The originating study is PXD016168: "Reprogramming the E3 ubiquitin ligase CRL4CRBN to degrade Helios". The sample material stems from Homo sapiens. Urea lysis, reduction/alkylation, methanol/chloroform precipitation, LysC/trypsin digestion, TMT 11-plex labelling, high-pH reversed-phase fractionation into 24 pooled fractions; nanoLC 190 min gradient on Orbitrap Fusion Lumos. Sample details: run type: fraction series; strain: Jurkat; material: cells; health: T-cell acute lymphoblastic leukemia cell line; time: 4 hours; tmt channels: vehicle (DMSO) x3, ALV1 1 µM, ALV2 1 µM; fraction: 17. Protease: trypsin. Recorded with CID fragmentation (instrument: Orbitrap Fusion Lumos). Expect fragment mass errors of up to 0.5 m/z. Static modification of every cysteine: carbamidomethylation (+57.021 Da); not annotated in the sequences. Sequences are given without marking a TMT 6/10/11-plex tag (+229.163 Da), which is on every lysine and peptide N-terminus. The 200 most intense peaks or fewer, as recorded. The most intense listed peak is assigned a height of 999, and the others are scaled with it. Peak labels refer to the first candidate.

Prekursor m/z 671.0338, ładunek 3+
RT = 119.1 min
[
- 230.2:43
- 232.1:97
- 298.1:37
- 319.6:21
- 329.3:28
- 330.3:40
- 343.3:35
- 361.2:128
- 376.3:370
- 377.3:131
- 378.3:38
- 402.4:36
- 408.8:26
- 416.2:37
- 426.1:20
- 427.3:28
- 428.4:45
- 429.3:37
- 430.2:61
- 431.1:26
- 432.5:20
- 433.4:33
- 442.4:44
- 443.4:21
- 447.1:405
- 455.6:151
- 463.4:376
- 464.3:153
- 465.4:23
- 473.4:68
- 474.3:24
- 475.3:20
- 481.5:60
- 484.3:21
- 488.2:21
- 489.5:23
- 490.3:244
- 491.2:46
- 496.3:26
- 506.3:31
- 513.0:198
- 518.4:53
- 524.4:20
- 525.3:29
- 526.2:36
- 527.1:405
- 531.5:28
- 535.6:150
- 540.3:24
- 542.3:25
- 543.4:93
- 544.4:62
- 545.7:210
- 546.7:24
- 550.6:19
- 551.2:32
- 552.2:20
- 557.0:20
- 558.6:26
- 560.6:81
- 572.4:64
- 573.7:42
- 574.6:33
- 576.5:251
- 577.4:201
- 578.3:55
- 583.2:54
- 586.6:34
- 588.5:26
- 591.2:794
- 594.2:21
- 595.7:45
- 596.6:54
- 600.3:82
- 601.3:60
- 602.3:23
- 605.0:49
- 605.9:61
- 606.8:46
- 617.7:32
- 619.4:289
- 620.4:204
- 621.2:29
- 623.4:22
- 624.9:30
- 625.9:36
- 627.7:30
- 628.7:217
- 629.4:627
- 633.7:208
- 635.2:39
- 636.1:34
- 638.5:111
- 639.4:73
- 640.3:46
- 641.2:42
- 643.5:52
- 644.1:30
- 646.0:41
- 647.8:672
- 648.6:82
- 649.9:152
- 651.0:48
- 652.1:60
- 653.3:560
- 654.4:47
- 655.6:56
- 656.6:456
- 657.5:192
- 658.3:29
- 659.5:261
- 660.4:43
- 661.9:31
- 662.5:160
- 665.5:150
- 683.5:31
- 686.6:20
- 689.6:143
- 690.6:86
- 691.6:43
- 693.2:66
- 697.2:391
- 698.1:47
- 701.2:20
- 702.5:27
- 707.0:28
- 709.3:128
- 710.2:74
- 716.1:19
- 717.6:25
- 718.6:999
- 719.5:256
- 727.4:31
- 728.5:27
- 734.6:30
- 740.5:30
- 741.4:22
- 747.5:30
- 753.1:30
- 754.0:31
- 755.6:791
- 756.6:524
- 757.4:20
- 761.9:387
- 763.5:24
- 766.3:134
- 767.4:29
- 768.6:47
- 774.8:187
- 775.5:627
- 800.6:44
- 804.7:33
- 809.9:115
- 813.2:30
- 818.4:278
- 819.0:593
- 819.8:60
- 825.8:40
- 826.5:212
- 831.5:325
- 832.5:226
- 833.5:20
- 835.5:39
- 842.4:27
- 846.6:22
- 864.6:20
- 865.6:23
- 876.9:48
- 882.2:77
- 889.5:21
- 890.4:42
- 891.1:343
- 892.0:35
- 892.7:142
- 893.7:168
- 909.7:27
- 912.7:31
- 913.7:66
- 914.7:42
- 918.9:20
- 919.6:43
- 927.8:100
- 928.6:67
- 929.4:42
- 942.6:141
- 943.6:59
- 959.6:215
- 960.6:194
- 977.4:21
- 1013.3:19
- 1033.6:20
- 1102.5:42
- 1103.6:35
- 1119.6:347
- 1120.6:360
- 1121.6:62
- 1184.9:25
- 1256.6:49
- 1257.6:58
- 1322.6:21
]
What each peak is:
  232.1 y(2) +GR
  361.2 y(3) +E
  490.3 y(4) +E
  619.4 y(5) +E
  718.6 y(6) +V
  831.5 y(7) +L
  959.6 y(8) +Q
  1119.6 y(9) +C
  560.6 y(9)^2+
  1256.6 y(10) +H
  442.4 b(2) +LV
  543.4 b(3) +T
  656.6 b(4) +L
  755.6 b(5) +V
  892.7 b(6) +H
  447.1 b(6)^2+
  527.1 b(7)^2+ +C
  591.2 b(8)^2+ +Q
  647.8 b(9)^2+ +L
  697.2 b(10)^2+ +V
  761.9 b(11)^2+ +E
  942.6 y(8)-NH3
  638.5 b(4)-H2O or b(9)-H2O^2+
  491.2 y(4) isotope
  657.5 b(4) isotope
  719.5 y(6) isotope
  943.6 y(8)-NH3 isotope
Sequences that fit:
1. LVTLVHCQLVEEEGR | confident
Modifications: only the fixed ones
Molecular formula: C84[13C]4H148N23[15N]O27S
Calculated mass: 2010.0771 Da
Precursor mass error: +1.2 ppm
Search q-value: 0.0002
Protein's organism: Homo sapiens
Measured neutral mass: 2010.080 Da